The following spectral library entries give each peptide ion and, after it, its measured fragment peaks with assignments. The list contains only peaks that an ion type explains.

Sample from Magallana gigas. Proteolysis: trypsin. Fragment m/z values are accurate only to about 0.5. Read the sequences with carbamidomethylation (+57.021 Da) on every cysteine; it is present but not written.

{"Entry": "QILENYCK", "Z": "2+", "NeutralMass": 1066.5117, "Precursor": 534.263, "x": [242.21, 338.30, 413.80, 467.32, 468.33, 470.22, 525.35, 584.21, 585.21, 713.32, 714.28, 826.37, 827.35], "intensity": [2, 3, 7, 4, 1, 2, 100, 9, 2, 7, 2, 5, 1], "label": ["b2", "b3-NH3", "y6++", "b4-NH3", "b4-NH3 13C", "y3", "prec-H2O++", "y4", "y4 13C", "y5", "y5 13C", "y6", "y6 13C"]}
Assignment confidence: firm

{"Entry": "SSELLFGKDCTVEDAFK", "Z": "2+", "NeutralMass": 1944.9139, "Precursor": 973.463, "x": [294.28, 365.35, 417.25, 480.26, 512.28, 530.37, 609.28, 659.34, 708.69, 716.38, 809.49, 822.08, 886.72, 952.41, 953.55, 964.55, 1067.50, 1084.51, 1085.50, 1137.54, 1238.75, 1251.55, 1252.52, 1269.61, 1270.53, 1337.63, 1416.67, 1417.70, 1466.69, 1529.73, 1530.78, 1581.81, 1582.81, 1652.76], "intensity": [9, 16, 20, 17, 18, 13, 21, 11, 31, 8, 14, 40, 12, 14, 9, 49, 7, 73, 47, 9, 8, 8, 8, 100, 74, 11, 80, 81, 16, 18, 19, 32, 7, 7], "label": ["y2", "y3", "b4", "y4", "b5-H2O", "b5", "y5", "b6-H2O", "y12++", "b7-H2O", "y7", "y14++", "y15++", "y8-NH3", "y8-NH3 13C", "prec-H2O++", "y9-NH3", "y9", "y9 13C", "b10", "b11", "y11-H2O", "y11-NH3", "y11", "y11 13C", "b12", "y12", "y12 13C", "b13", "y13", "y13 13C", "b14", "b14 13C", "b15"]}
Assignment confidence: firm

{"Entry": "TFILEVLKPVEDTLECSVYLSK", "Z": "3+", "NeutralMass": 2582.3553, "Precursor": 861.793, "x": [510.27, 511.38, 609.33, 696.46, 703.39, 734.35, 743.57, 816.47, 817.45, 820.49, 839.41, 884.60, 941.28, 944.58, 985.43, 986.39, 1028.76, 1037.46, 1055.23, 1098.42, 1099.52, 1110.08, 1111.78, 1119.35, 1140.68, 1168.38, 1175.71, 1219.31], "intensity": [50, 10, 19, 29, 24, 32, 67, 51, 20, 59, 19, 64, 23, 55, 90, 44, 52, 22, 48, 36, 12, 10, 45, 68, 10, 30, 100, 41], "label": ["y4", "y4 13C", "y5", "y6", "b6", "b13-H2O++", "b13++", "b7", "b7 13C", "y14++", "y7-NH3", "y15++", "y16++", "b8 or b16++", "y8", "y8 13C", "b18-H2O++", "b18++", "y18++", "y9", "y9 13C", "b19-H2O++", "y19++", "b19++", "b10", "y20++", "b20++", "b21++"]}
Assignment confidence: firm

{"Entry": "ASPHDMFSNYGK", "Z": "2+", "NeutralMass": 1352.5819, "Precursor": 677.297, "x": [549.83, 568.33, 598.46, 639.22, 642.03, 668.21, 715.42, 846.42, 847.44, 961.41, 962.39, 1098.44, 1099.47], "intensity": [7, 2, 71, 2, 3, 100, 3, 4, 2, 7, 3, 3, 2], "label": ["y9++", "y5", "y10++", "b6", "y11++", "prec-H2O++", "y6", "y7", "y7 13C", "y8", "y8 13C", "y9", "y9 13C"]}
Assignment confidence: firm

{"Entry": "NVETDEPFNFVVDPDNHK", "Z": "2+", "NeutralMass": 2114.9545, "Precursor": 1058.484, "x": [513.22, 541.28, 559.35, 592.22, 593.24, 610.27, 611.28, 670.32, 688.22, 725.35, 726.28, 770.36, 824.43, 825.41, 887.61, 923.37, 924.37, 951.92, 1070.38, 1175.55, 1176.54, 1177.45, 1184.49, 1193.49, 1194.47, 1275.57, 1292.41, 1293.58, 1331.56, 1374.54, 1391.59, 1392.61, 1428.61, 1429.66, 1489.62, 1506.64, 1507.60, 1557.77, 1558.73, 1672.77, 1673.76], "intensity": [5, 4, 5, 9, 12, 100, 18, 6, 6, 27, 8, 11, 12, 7, 10, 22, 8, 14, 4, 4, 6, 4, 6, 13, 7, 7, 9, 9, 6, 5, 9, 9, 49, 35, 7, 35, 19, 11, 7, 4, 5], "label": ["y4", "b5-H2O", "b5", "y5-H2O", "y5-NH3 or y10++", "y5", "y5 13C", "b6-H2O", "b6", "y6", "y6 13C", "y13-H2O++", "y7", "y7 13C", "y15++", "y8", "y8 13C", "y16++", "y9", "b10-H2O", "b10-NH3", "b10-NH3 13C", "y10", "b10", "b10 13C", "b11-NH3", "b11", "b11 13C", "y11", "b12-NH3", "b12", "b12 13C", "y12", "y12 13C", "b13-NH3", "b13", "b13 13C", "y13", "y13 13C", "y14", "y14 13C"]}
Assignment confidence: firm

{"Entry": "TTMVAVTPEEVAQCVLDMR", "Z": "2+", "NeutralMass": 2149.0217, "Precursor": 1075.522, "x": [421.20, 486.26, 504.21, 534.33, 585.27, 603.36, 686.35, 704.33, 705.37, 793.41, 794.39, 921.42, 922.51, 992.41, 993.58, 1059.56, 1091.48, 1140.56, 1158.49, 1159.57, 1211.53, 1357.61, 1428.70, 1446.63, 1447.62, 1547.70, 1548.67, 1616.75, 1646.80, 1647.92, 1717.82, 1718.78, 1729.82, 1730.84, 1844.93, 1846.06], "intensity": [4, 6, 4, 4, 7, 6, 8, 9, 3, 9, 3, 7, 2, 18, 5, 6, 7, 4, 4, 3, 3, 3, 4, 100, 40, 55, 30, 5, 11, 4, 8, 4, 5, 2, 3, 4], "label": ["y3", "b5-H2O", "b5", "y4", "b6-H2O", "b6", "b7-H2O", "b7", "b7 13C", "y6", "y6 13C", "y7", "y7 13C", "y8", "y8 13C", "b10", "y9", "b11-H2O", "b11", "b11 13C", "b12-H2O", "b13", "y12-H2O", "y12", "y12 13C", "y13", "y13 13C", "b15", "y14", "y14 13C", "y15", "y15 13C", "b16", "b16 13C", "b17", "b17 13C"]}
Assignment confidence: firm